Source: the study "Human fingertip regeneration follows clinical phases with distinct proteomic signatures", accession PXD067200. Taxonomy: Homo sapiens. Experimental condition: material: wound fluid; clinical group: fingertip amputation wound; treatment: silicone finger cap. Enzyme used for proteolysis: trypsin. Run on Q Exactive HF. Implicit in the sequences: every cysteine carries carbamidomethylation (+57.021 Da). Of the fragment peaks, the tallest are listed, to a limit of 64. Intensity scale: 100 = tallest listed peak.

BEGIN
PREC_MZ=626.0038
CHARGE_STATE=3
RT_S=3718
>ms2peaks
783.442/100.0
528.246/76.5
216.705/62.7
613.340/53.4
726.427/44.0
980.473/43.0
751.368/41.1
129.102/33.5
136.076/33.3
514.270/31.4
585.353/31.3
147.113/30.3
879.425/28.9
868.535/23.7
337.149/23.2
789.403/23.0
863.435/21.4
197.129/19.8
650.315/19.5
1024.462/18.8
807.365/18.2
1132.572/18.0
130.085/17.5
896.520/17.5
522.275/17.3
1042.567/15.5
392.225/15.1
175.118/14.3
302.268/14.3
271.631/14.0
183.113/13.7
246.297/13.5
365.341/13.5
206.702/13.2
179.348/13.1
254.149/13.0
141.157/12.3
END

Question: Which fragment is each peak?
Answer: 147.113 -> y1, 650.315 -> y5, 751.368 -> y6, 879.425 -> y7, 980.473 -> y8, 514.270 -> b4, 613.340 -> b5, 726.427 -> b6, 783.442 -> b7, 392.225 -> b7(2+), 896.520 -> b8, 129.102 -> y1-H2O, 130.085 -> y1-NH3, 1132.572 -> y10-H2O, 868.535 -> a8

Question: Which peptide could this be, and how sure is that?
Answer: RQTQVLGLTQTCETLK (0.99)

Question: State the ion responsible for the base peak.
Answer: The ion b7 accounts for m/z 783.442: the first 7 residues (RQTQVLG), charge 1+.

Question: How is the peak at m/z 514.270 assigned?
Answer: m/z 514.270 is assigned as b4, that is, the first 4 residues (RQTQ), charge 1+.